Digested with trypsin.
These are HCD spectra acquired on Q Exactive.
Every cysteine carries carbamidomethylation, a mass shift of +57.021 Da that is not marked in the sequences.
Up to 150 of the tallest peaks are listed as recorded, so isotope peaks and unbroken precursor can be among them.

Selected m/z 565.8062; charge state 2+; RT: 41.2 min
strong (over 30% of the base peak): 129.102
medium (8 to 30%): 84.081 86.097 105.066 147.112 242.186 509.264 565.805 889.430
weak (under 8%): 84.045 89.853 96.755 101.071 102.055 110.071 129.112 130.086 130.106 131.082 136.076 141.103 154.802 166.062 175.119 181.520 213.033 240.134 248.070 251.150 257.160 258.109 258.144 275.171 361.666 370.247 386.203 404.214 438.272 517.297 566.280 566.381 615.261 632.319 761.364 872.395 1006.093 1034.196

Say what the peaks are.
{"147.112": "y1 +K", "275.171": "y2 +Q", "404.214": "y3 +E", "517.297": "y4 +L", "632.319": "y5 +D", "761.364": "y6 +E", "889.430": "y7 +Q", "509.264": "y8++ +K", "242.186": "b2 +IK", "370.247": "b3 +Q", "129.102": "y1-H2O", "130.086": "y1-NH3", "257.160": "y2-H2O", "258.144": "y2-NH3", "386.203": "y3-H2O", "872.395": "y7-NH3", "565.805": "precursor++", "84.045": "imm(E-H2O)", "84.081": "imm(K-NH3)", "86.097": "imm(L/I)", "101.071": "imm(Q)", "102.055": "imm(E)", "130.106": "y1-H2O iso1"}

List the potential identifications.
IKQEDLEQK
Confidence: 99%

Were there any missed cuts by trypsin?
1 in total, after K2.